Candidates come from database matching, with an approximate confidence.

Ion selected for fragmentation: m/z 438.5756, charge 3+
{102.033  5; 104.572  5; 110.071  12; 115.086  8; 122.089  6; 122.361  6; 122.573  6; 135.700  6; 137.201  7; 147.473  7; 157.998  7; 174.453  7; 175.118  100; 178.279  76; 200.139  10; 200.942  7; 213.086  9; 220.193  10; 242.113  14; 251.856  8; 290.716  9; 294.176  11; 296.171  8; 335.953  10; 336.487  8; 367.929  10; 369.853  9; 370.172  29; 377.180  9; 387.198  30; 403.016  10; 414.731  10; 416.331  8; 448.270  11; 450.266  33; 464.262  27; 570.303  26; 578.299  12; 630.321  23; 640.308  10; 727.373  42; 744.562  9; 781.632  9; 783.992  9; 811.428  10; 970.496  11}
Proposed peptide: [TMT6plex]-NSRPSGVPDR
Estimated confidence: 99%
Modified residues: a TMT 6/10/11-plex tag on the N-terminus
Error: -0.1 ppm
Explained intensity: 48%
Cleavages seen: 6 of 9
Measured neutral mass: 1312.705 Da
Labelled peaks:
175.118	y1 +R
387.198	y3 +PD
630.321	y6 +SGV
727.373	y7 +P
970.496	y9 +SR
294.176	b3^2 +[TMT6plex]-NSR
414.731	b6^2 +PSG
464.262	b7^2 +V
570.303	b9^2 +PD
370.172	y3-17
811.428	b6-17
213.086	int PD
242.113	int PSG

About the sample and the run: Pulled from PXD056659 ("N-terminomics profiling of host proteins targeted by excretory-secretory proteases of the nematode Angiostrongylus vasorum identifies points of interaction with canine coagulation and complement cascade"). The study covers Canis lupus familiaris and Angiostrongylus vasorum. ProteoMiner enrichment, reduction/alkylation, TMT10plex N-terminal labelling, pooling, trypsin digestion, HPG-ALD polymer negative selection (TAILS), C18 cleanup; nanoLC C18 Orbitrap Fusion Lumos DDA, HCD, positive mode. Enzyme: trypsin. Mass spectrometer: Orbitrap Fusion Lumos. Fragmentation method: HCD.